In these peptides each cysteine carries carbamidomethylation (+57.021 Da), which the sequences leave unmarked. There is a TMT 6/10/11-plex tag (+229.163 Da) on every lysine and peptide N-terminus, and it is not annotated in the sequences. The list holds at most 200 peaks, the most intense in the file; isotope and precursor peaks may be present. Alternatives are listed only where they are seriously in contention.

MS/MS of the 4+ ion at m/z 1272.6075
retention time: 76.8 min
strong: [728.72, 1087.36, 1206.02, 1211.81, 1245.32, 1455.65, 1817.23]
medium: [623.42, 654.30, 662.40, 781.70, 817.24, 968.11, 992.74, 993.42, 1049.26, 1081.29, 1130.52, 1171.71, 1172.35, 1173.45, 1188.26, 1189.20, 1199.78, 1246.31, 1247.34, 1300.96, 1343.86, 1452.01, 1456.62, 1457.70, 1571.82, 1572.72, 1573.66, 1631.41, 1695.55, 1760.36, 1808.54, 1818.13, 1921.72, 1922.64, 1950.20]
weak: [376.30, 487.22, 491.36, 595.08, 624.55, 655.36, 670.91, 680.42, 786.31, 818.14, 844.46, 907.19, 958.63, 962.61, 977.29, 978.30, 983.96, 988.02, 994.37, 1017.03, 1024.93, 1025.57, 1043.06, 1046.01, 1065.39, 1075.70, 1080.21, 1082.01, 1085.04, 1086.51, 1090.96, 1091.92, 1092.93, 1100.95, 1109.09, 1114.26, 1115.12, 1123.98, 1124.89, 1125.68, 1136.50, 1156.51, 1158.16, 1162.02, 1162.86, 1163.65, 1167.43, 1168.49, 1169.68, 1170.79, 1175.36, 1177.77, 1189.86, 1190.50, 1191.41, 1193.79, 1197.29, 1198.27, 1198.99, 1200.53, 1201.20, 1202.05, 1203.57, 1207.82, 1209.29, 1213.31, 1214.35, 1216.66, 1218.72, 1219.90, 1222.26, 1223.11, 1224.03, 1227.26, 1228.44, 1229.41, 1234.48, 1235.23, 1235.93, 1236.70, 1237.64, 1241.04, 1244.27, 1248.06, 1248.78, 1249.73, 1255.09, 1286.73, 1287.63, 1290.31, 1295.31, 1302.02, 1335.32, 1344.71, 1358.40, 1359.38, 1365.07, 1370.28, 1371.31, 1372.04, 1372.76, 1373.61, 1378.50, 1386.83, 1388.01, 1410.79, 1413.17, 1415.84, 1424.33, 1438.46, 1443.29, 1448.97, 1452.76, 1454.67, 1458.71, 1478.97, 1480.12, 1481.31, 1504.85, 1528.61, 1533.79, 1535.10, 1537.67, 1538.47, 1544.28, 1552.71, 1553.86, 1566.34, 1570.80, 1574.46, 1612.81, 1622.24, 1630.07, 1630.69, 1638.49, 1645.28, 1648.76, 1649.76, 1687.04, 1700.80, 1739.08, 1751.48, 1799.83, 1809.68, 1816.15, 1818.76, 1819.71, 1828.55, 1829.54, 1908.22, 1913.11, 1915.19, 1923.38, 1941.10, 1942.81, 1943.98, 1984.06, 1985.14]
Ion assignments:
y3: 654.30
y4: 817.24
y5: 977.29
y7: 1188.26
y8: 1245.32
y8++: 623.42
y9: 1358.40
b3: 844.46
b12++: 993.42
b16++: 1172.35
b25+++: 1087.36
b26+++: 1130.52
b27+++: 1173.45
b30++: 1921.72
b31++: 1950.20
b31+++: 1300.96
b9++ or y10++: 728.72
y10 or b9: 1455.65
y29++ or b28++: 1817.23
y3 13C: 655.36
y4 13C: 818.14
y5 13C: 978.30
y7 13C: 1189.20
y8 13C: 1246.31
y9 13C: 1359.38
Peptide call: QEKPVNGEDKGDSGVDTQNSEGNADEEDPLGPNCYYDK, 0.99
Modified residues: only the fixed ones | Elemental formula: C202[13C]16H336N52[15N]4O81S | Monoisotopic mass: 5086.4033 Da | Mass error: -0.5 ppm | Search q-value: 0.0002 | Protein: Protein LSM14 homolog A (LSM14A, Q8ND56) | Residues: 328-365 | Species: Homo sapiens | Measured neutral mass: 5086.401 Da | Order not shown by the fragments: Q1-K3, P4-D12, S13-D16, T17-D25, D28-P29, P32-N33, Y36-K38

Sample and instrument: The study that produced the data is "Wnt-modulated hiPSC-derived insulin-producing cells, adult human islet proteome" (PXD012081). Sample source (organism): Homo sapiens. The sample: run type: fraction series; material: hiPSC-derived pancreatic endocrine cells and adult pancreatic islets (mixed in TMT pool); extract: basic pH reversed-phase peptide fraction. Peptides were generated by digestion with trypsin. Acquisition details: instrument Orbitrap Fusion, fragmentation CID. Fragment m/z values are accurate only to about 0.5.